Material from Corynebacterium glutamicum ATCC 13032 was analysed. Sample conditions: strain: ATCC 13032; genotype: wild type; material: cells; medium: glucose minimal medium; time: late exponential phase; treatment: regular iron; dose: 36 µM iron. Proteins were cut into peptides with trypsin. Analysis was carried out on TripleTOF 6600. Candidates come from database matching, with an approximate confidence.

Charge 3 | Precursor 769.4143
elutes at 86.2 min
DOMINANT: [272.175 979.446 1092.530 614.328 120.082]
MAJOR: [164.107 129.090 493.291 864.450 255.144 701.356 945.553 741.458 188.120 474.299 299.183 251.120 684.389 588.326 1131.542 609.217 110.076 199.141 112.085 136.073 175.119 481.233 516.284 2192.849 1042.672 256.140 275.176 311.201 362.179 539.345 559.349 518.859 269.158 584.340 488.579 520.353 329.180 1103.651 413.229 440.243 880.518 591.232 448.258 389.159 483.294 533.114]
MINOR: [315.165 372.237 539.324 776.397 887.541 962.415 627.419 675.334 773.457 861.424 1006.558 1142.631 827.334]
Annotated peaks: 175.119 = y1; 614.328 = y5; 701.356 = y6; 979.446 = y8; 1092.530 = y9; 773.457 = b7; 255.144 = y2-17; 962.415 = y8-17; 329.180 = int. IGGT; 120.082 = immonium F; 136.073 = immonium Y
First choice: GKLLFVDIGGTLLDYSNEVPR (prob. 90%)
PTMs: none
Monoisotopic mass: 2305.2318 Da
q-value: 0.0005
Source protein: Predicted hydrolases of the HAD superfamily (Cgl2619, Q8NMF7)
Position in protein: 2-22
Taxon: Corynebacterium glutamicum